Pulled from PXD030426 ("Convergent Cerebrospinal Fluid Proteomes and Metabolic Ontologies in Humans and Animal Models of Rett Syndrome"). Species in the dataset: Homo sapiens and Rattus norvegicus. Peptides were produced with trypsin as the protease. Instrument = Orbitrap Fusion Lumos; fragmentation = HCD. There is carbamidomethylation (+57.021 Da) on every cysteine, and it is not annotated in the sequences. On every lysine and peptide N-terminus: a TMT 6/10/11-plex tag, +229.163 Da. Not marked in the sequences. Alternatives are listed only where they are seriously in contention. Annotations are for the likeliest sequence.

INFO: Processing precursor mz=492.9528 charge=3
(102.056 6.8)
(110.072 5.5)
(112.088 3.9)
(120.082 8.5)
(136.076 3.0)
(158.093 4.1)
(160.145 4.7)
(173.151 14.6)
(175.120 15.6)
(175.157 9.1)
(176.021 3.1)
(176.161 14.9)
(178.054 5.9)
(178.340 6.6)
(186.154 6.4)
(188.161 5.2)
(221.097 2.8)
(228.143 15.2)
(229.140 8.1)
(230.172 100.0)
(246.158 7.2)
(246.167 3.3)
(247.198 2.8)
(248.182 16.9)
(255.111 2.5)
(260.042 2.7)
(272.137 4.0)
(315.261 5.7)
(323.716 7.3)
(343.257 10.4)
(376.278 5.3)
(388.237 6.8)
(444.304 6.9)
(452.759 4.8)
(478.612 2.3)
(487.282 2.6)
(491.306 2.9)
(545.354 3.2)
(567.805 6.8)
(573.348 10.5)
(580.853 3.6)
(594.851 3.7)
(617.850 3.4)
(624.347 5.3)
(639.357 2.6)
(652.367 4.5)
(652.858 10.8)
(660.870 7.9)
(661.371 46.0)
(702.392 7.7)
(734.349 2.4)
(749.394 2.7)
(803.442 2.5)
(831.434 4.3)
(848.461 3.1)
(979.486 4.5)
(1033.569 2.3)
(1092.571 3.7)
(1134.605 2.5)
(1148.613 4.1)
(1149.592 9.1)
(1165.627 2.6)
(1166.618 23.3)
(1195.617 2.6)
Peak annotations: [(175.12, "y1+ +R"), (323.72, "y3++ +KN"), (388.24, "y4++ +E"), (452.76, "y5++ +E"), (1134.61, "y7+ +TE"), (567.81, "y7++"), (343.26, "b1+ +L"), (444.30, "b2+ +T"), (573.35, "b3+ +E"), (702.39, "b4+ +E"), (831.43, "b5+ +E"), (594.85, "b6++ +K"), (158.09, "y1-NH3+"), (272.14, "y2-NH3+"), (315.26, "a1+"), (545.35, "a3+"), (803.44, "a5+"), (487.28, "precursor-NH3+++"), (102.06, "Imm-E"), (112.09, "Imm-R-NH3"), (230.17, "intact tag")]
Leading candidate: LTEEEKNR
Estimated probability: 99%
Modified residues: only the fixed ones
Molecular formula: C57[13C]8H111N15[15N]2O21
Precursor mass error: +1.1 ppm
Share of listed intensity explained: 42%
Cleavages seen: 7 of 7
Protein: Alpha-S2-casein (CSN1S2, P02663)
Position in protein: 168-175
Neutral mass: 1475.837 Da
Order taken from the database: none